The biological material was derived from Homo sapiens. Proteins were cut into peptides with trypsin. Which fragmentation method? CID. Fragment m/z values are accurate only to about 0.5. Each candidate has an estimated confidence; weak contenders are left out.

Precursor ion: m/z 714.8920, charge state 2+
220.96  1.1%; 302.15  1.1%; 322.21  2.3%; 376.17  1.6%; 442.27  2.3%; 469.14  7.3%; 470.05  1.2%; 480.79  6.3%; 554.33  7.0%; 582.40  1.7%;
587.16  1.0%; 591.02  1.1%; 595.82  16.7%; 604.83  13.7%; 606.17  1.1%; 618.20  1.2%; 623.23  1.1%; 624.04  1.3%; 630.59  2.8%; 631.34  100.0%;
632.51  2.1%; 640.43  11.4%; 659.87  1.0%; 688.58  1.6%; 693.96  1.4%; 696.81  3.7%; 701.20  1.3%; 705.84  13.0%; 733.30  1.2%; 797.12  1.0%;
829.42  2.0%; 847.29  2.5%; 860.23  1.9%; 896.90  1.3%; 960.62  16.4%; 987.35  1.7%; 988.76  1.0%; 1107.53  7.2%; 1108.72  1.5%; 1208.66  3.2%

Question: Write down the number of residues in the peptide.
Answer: The peptide is 10 residues long.

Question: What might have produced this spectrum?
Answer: (+229.16)-LVYQNIFTAM
Confidence: 0.99
Close rivals: nothing close

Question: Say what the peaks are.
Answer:
y3	322.21
b2	442.27
y4	469.14
y4 iso1	470.05
prec-H2O(2+)	705.84
b5	847.29
b6	960.62
b7	1107.53
b7 iso1	1108.72
b8	1208.66